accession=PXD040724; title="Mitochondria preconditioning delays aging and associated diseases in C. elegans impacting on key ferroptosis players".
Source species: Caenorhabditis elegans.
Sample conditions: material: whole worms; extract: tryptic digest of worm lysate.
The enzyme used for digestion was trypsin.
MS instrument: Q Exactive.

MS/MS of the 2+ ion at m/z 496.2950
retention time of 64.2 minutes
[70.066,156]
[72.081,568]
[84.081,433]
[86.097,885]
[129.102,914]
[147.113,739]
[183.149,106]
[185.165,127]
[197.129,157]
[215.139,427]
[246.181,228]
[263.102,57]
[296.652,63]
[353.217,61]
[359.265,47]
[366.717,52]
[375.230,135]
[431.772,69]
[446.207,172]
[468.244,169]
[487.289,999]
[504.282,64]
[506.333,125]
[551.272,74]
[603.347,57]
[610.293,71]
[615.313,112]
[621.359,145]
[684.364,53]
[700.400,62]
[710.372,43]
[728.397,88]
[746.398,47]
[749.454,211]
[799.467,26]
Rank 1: EIKDFLVK, almost certain, 99%
PTMs: none; Monoisotopic mass: 990.5750 Da; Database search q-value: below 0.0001; From protein: Large ribosomal subunit protein eL38 (rpl-38, O17570); Precursor neutral mass: 990.575 Da
Peak assignments: 147.113: y1 | 246.181: y2 | 359.265: y3 | 506.333: y4 | 621.359: y5 | 749.454: y6 | 375.230: y6²⁺ | 431.772: y7²⁺ | 129.102: y1-H2O | 603.347: y5-H2O | 366.717: y6-NH3²⁺ | 353.217: b3-H2O | 468.244: b4-H2O | 615.313: b5-H2O | 728.397: b6-H2O | 215.139: a2 | 487.289: precursor-H2O²⁺ | 263.102: DF internal | 504.282: IKDF internal | 72.081: Imm-V | 84.081: Imm-K-NH3 | 86.097: Imm-L/I